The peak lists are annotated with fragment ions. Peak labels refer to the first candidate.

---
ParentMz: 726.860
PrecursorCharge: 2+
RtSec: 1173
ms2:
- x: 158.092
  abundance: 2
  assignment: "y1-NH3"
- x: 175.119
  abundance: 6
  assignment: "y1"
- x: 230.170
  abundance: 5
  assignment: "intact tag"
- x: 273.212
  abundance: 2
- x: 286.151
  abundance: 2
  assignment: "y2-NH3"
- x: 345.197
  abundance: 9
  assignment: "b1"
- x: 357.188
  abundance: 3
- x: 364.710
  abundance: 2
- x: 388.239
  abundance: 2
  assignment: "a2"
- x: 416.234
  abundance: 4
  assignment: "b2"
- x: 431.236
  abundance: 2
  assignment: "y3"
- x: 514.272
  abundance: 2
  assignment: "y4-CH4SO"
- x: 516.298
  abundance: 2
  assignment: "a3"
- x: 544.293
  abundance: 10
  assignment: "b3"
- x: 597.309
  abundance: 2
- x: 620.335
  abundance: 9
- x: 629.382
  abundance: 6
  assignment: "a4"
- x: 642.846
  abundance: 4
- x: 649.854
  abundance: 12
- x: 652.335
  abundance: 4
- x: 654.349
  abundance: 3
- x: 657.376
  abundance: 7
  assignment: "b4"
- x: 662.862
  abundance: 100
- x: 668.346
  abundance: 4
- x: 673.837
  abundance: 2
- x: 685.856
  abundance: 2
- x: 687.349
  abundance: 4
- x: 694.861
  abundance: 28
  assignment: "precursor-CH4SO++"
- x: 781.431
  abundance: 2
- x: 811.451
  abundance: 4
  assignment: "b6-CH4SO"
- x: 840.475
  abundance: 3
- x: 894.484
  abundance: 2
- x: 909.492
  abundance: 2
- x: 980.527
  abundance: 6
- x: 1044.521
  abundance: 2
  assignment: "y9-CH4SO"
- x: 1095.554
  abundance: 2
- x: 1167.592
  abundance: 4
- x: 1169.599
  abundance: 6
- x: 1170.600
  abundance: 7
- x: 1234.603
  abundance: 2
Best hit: (tmt)-DAQIAM(ox)M(ox)QQR (high)
Formula: C55[13C]4H102N17[15N]O20S2 | Calculated monoisotopic mass: 1451.7064 Da | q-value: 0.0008 | Observed mass: 1451.705 Da

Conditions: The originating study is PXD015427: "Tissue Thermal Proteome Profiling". The biological material was derived from Rattus norvegicus. For digestion, trypsin was used. The instrument was Q Exactive, and the fragmentation method was HCD.